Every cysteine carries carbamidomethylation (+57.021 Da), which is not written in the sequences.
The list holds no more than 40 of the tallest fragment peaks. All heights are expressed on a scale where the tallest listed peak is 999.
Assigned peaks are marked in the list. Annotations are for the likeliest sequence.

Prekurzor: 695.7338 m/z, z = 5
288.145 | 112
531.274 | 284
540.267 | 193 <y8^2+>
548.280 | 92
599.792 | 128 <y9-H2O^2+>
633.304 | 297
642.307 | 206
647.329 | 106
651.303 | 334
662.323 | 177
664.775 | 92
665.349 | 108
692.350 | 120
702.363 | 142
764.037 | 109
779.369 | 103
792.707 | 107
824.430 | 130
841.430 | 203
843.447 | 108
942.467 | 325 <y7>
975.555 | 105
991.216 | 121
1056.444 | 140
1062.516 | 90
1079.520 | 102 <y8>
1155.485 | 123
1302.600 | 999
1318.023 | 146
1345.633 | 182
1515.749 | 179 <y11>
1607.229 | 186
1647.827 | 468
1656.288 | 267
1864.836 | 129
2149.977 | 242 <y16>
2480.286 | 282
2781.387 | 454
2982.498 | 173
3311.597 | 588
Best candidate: YPIEHGIITNWDDM(ox)EKIWHHTFYNELR picked at isotope +1
ID confidence: toss-up
Alternatives: YPIEHGIITN(deam)WDDM(ox)EKIWHHTFYNELR (long shot)
The 1 Da shift has two readings: isotope or deamidation.

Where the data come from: The sample comes from Homo sapiens. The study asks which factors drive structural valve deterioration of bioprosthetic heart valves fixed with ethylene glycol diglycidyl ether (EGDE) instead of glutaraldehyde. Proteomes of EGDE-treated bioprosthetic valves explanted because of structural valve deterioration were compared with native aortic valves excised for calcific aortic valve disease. Digested with trypsin. Measured on maXis.